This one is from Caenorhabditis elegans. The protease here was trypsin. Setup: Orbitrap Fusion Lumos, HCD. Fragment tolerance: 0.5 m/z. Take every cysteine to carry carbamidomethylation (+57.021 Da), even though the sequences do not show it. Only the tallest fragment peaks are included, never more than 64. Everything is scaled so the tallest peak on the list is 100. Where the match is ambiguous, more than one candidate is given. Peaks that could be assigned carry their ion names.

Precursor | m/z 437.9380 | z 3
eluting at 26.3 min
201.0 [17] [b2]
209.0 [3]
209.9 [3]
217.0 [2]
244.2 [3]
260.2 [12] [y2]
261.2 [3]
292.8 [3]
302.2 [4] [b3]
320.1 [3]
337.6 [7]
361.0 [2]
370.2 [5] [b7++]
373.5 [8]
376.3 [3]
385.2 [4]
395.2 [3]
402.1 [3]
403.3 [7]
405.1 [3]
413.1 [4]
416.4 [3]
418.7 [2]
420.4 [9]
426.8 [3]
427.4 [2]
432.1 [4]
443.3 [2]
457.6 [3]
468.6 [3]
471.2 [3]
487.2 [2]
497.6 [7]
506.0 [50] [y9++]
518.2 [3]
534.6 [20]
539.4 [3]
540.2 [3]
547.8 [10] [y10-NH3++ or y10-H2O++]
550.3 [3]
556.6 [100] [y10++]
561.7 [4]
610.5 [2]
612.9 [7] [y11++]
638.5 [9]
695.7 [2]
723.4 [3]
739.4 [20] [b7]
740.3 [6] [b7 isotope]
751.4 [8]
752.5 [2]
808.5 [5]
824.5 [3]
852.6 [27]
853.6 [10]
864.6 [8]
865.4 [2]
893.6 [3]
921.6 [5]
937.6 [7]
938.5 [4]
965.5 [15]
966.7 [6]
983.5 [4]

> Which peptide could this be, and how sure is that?
SITPLRAAELLK - almost certain, 99%

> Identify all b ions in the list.
b2, b3 and b7.

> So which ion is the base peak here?
m/z 556.6 is labelled y10++, which refers to the last 10 residues (TPLRAAELLK), charge 2+.